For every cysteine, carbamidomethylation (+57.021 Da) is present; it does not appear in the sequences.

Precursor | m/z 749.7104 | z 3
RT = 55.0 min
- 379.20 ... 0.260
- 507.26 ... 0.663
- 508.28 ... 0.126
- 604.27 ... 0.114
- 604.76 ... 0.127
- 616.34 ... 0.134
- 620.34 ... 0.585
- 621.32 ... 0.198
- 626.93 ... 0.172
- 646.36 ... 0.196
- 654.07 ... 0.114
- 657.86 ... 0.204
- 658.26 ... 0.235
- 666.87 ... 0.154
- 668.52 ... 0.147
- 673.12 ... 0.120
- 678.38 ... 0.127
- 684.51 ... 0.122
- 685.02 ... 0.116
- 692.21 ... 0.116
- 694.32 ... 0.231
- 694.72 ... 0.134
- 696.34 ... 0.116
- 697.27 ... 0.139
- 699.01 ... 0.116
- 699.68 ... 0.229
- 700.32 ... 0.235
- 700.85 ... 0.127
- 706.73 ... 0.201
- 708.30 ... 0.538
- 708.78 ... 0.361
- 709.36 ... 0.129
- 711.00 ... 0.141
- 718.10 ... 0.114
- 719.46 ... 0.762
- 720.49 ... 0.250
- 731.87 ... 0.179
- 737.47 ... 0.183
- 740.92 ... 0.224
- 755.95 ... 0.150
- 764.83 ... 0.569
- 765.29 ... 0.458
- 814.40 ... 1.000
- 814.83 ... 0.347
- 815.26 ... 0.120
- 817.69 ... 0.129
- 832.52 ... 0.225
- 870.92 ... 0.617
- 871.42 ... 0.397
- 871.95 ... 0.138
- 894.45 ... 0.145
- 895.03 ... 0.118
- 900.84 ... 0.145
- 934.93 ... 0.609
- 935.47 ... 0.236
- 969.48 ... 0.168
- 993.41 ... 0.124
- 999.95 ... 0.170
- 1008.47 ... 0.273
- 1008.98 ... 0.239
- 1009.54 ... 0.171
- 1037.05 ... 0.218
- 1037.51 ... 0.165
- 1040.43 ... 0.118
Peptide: NFQIVHADDPDYIVLQFGR
Match confidence: secure
Modified residues: none
Formula: C103H151N27O30
Matched intensity: 48%
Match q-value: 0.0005
Neutral mass: 2246.109 Da
Order not shown by the fragments: N1-F2, Q3-D9, P10-D11
Marked peaks: 379.20 is y3, 507.26 is y4, 620.34 is y5, 719.46 is y6, 832.52 is y7, 604.27 is y10^2, 993.41 is y17^2, 1040.43 is b9, 626.93 is b11^2, 708.30 is b12^2, 764.83 is b13^2, 814.40 is b14^2, 870.92 is b15^2, 934.93 is b16^2, 1008.47 is b17^2, 1037.05 is b18^2, 508.28 is y4 iso1, 621.32 is y5 iso1, 720.49 is y6 iso1

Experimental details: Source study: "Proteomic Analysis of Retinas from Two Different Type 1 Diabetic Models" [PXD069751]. Source species: Mus musculus. Conditions of this sample: material: retina. Digestion protease: trypsin. Peptides were fragmented with CID and the spectra were recorded on Orbitrap Eclipse. Fragments were measured at unit resolution, so match them within 0.5 m/z.